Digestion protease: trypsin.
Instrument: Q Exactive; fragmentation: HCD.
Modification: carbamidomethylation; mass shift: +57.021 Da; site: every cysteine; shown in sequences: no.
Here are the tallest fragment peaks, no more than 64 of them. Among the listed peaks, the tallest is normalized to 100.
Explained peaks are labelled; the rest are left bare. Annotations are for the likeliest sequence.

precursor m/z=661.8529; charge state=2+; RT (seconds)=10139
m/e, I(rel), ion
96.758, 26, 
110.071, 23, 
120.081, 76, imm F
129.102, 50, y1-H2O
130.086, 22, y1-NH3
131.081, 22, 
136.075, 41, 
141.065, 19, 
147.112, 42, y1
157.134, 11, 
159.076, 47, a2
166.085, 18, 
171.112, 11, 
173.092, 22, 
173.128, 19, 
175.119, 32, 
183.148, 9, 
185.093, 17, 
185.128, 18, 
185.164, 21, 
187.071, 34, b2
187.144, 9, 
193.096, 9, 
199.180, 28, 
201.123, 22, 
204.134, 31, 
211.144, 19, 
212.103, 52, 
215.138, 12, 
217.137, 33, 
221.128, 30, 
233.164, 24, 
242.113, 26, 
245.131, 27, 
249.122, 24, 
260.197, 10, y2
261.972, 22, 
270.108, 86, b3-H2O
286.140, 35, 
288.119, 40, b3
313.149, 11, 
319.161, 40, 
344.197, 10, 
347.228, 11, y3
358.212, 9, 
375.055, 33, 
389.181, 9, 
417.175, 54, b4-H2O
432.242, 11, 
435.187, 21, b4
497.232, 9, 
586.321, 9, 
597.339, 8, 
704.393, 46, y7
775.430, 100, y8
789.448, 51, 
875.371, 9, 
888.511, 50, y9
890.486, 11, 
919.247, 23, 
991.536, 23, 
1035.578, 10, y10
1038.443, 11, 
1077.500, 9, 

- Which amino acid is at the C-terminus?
  That is lysine (K).

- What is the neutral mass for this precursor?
  The m/z less the proton mass (1.00728), all multiplied by 2, is 1321.691 Da.

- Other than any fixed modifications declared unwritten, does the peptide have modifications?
  The answer is no.

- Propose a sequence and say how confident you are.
  DATFIAGQATSIK
Assignment confidence: confident